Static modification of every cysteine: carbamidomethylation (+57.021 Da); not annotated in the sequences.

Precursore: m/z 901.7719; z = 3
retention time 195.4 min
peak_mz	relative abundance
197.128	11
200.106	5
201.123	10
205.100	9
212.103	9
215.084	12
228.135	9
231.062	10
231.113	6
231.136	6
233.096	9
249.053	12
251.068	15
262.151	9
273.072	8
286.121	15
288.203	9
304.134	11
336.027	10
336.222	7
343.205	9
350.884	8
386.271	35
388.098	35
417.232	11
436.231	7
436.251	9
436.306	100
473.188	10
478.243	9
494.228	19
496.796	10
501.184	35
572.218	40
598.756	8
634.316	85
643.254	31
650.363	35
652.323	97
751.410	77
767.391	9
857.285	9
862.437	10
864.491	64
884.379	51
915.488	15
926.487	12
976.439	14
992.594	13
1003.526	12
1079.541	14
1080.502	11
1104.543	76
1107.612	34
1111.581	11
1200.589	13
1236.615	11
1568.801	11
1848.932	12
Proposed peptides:
1) MTAMDNASKNASEMIDKLTLTFNR picked at isotope +1, probability 70%
2) MTAMDNASKN[+0.9840]ASEMIDKLTLTFNR, probability 10%
3) MTAMDN[+0.9840]ASKNASEMIDKLTLTFNR, probability 5%
Species: Homo sapiens
Marked peaks (first sequence):
y3 +FNR	436.231
y5 +LT	650.363
y6 +T	751.410
y7 +L	864.491
y8 +K	992.594
y8^2	496.796
y9 +D	1107.612
b2 +MT	233.096
b3 +A	304.134
b18^2	976.439
b2-H2O	215.084
b3-H2O	286.121
a2	205.100

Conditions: This sample is of Homo sapiens origin. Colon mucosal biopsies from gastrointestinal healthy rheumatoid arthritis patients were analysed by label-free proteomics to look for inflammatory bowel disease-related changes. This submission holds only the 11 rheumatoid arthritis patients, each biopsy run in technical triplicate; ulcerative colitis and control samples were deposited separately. The sample: material: colon mucosa biopsy; clinical group: rheumatoid arthritis, gastrointestinal healthy; method: label-free LC-MS/MS, Q Exactive Plus, positive DDA. Proteins were cut into peptides with trypsin. Fragment ions were generated by HCD.